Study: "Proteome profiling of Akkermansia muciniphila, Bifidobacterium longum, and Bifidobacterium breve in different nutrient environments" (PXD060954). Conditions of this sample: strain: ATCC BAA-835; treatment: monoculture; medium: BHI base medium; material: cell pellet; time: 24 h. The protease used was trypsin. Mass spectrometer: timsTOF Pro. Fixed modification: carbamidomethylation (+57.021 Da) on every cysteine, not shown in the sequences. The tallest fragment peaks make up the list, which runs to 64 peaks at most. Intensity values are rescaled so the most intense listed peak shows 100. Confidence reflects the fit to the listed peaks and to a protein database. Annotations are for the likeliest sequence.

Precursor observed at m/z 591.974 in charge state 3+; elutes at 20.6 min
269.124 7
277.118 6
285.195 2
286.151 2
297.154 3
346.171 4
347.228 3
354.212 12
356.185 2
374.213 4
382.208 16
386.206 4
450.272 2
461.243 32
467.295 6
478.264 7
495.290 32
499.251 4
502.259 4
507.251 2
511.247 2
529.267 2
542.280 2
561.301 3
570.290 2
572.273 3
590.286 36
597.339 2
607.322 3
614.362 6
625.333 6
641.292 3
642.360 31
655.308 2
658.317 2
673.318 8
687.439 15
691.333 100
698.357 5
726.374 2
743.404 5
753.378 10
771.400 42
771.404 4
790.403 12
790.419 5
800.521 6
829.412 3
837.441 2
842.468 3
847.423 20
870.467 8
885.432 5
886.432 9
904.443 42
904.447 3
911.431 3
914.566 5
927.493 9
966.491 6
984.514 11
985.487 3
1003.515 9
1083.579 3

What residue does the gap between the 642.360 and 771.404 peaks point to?
That is a gap of 129.044, so it matches glutamate (E) (residue mass 129.043).

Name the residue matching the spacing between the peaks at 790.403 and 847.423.
The spacing of 57.020 matches glycine (G), whose residue mass is 57.021.

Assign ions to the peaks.
y3 = 374.213 | y4 = 461.243 | y5 = 590.286 | y6 = 691.333 | y6 2+ = 346.171 | y7 = 790.403 | y8 = 847.423 | y9 = 904.447 | y10 = 1003.515 | y10 2+ = 502.259 | b3 = 269.124 | b4 = 382.208 | b5 = 495.290 | b6 = 642.360 | b7 = 771.404 | b8 = 870.467 | b9 = 927.493 | b10 = 984.514 | b11 = 1083.579 | y5-H2O = 572.273 | y6-H2O = 673.318 | y8-H2O = 829.412 | y9-H2O = 886.432 | b5-NH3 = 478.264 | b6-NH3 = 625.333 | b10-H2O = 966.491 | a4 = 354.212 | a5 = 467.295 | a6 = 614.362 | a7 = 743.404 | int FE = 277.118

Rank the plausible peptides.
PGNILFEVGGVTESQAR (99%)

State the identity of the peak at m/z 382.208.
It is b4 at m/z 382.208: the first 4 residues (PGNI), charge 1+.

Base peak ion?
For m/z 691.333, the assignment is y6: the last 6 residues (TESQAR), charge 1+.

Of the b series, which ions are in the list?
b3, b4, b5, b6, b7, b8, b9, b10 and b11.

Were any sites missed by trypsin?
There are none.